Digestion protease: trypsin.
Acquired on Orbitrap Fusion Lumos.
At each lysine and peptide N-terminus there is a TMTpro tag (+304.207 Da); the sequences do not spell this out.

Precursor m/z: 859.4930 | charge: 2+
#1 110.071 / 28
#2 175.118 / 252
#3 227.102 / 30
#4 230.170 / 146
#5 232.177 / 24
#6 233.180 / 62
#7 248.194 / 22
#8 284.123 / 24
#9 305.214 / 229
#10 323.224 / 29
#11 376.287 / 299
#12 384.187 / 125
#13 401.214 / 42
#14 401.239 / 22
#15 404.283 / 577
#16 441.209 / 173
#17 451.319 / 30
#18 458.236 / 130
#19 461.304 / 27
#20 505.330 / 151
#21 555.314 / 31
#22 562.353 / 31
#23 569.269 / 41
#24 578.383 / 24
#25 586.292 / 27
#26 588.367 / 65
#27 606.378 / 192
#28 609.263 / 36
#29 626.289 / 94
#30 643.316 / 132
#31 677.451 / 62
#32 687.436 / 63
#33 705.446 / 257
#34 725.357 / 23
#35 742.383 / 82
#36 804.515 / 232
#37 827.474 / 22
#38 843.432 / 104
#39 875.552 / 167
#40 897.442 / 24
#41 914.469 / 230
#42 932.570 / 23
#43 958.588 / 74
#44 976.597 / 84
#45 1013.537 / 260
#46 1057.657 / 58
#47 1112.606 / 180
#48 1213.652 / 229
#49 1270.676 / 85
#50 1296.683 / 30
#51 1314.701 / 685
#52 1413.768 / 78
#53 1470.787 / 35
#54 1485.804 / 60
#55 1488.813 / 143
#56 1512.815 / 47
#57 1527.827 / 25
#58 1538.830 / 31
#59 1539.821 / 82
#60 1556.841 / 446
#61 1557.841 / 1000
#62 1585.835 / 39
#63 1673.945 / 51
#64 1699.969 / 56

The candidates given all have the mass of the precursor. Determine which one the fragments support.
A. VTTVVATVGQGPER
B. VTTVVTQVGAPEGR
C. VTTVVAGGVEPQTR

Select A (VTTVVATVGQGPER). How many b and y ions match? 19 for A, 13 for B and 14 for C.

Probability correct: 99%
Fragment annotation: 1314.70 y13+ | 404.28 b1+ | 376.29 a1+ | 1013.54 y10+ | 705.45 b4+ | 175.12 y1+ | 804.52 b5+ | 914.47 y9+ | 305.21 cleaved tag | 1213.65 y12+ | 606.38 b3+ | 1112.61 y11+ | 441.21 y4-NH3+ | 875.55 b6+ | 505.33 b2+ | 643.32 y6+ | 458.24 y4+ | 384.19 y3-NH3+ | 843.43 y8+ | 626.29 y6-NH3+ | 976.60 b7+ | 742.38 y7+ | 958.59 b7-H2O+ | 588.37 b3-H2O+ | 687.44 b4-H2O+ | 677.45 a4+ | 1057.66 b8-H2O+ | 401.21 y3+ | 569.27 y5-NH3+ | 227.10 internal PE | 1296.68 y13-H2O+ | 586.29 y5+ | 578.38 a3+ | 897.44 y9-NH3+ | 284.12 internal GPE | 725.36 y7-NH3+ | 401.24 internal TTVV